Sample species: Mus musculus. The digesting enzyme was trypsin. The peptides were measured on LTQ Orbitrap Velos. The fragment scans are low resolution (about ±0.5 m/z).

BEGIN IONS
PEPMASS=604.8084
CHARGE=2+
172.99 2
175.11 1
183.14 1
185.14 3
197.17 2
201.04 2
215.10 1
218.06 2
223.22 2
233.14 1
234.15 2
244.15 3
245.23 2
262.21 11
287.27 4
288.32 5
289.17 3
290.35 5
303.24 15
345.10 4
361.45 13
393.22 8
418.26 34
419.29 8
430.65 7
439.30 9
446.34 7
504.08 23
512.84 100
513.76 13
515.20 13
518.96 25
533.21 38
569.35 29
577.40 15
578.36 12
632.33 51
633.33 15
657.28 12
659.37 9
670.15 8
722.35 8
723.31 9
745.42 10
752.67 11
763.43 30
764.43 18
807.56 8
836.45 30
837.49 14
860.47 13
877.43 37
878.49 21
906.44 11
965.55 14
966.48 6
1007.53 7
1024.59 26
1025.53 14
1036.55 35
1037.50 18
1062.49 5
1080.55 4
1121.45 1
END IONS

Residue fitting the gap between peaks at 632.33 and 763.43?
The interval measures 131.10 and matches methionine (M), residue mass 131.04.

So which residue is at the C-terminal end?
Lysine [K].

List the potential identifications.
ALFNMVDDRK [99%]

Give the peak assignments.
b2: 185.14
y2: 303.24
y3: 418.26
y3 M+1: 419.29
y7(2+): 439.30
b4: 446.34
y8(2+): 512.84
y4-H2O: 515.20
y4: 533.21
y9(2+): 569.35
b5: 577.40
y5: 632.33
y5 M+1: 633.33
b6-NH3: 659.37
y6-H2O: 745.42
y6: 763.43
y6 M+1: 764.43
y7-NH3: 860.47
y7: 877.43
y7 M+1: 878.49
b8: 906.44
y8-NH3: 1007.53
y8: 1024.59
y8 M+1: 1025.53
b9: 1062.49

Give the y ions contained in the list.
y2, y3, y4, y5, y6, y7, y8 and y9.